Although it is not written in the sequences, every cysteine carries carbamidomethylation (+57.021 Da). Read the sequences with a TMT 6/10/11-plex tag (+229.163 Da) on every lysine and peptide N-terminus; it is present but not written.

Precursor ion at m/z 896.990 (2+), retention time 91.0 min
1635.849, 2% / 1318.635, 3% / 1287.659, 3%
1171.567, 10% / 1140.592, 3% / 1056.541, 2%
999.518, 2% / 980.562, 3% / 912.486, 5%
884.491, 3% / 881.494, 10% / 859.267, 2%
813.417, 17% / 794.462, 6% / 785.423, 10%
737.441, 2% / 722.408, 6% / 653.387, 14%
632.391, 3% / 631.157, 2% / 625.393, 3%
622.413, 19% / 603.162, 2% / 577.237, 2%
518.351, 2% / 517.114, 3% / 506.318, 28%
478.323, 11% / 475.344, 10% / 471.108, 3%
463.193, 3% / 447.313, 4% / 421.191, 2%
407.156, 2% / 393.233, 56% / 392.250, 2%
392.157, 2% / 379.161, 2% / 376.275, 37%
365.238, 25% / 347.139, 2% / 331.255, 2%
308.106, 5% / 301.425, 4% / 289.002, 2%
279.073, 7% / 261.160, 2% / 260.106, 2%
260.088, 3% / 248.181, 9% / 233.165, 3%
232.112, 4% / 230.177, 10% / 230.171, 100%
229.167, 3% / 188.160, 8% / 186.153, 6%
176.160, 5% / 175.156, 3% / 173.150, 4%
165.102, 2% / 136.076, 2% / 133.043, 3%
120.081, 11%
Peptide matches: {"YIFCVSGDFVK": "near certain, 99%"}
Mods: only the fixed ones; Intensity explained: 80%; Protein: WD repeat-containing protein 75 (Wdr75, Q3U821)
Assignments: 120.081 imm. F; 133.043 imm. C(cam); 136.076 imm. Y; 230.171 cleaved tag; 232.112 CV-CO internal; 233.165 IF-CO internal; 260.088 SGD internal; 260.106 CV internal; 261.160 IF internal; 308.106 FC internal; 347.139 CVS internal; 365.238 a1; 376.275 y1; 393.233 b1; 407.156 SGDF internal; 421.191 IFC internal; 475.344 y2; 478.323 a2; 506.318 b2; 622.413 y3; 625.393 a3; 653.387 b3; 737.441 y4; 785.423 a4; 794.462 y5; 813.417 b4; 881.494 y6; 884.491 a5; 912.486 b5; 980.562 y7; 999.518 b6; 1056.541 b7; 1140.592 y8; 1171.567 b8; 1287.659 y9; 1318.635 b9

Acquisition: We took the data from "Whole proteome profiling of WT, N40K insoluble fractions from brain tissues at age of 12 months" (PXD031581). The material is from Mus musculus. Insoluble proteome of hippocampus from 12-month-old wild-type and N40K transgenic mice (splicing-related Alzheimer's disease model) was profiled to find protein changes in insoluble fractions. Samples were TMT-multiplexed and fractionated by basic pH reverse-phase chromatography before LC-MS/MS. Conditions of this sample: run type: fraction series; material: hippocampus; time: 12 months of age; extract: RIPA-insoluble fraction (8 M urea, 2% SDS); tmt mix: wild type and N40K transgenic; fraction: 33. Enzyme used for proteolysis: trypsin. Run on Q Exactive HF, fragmented with HCD.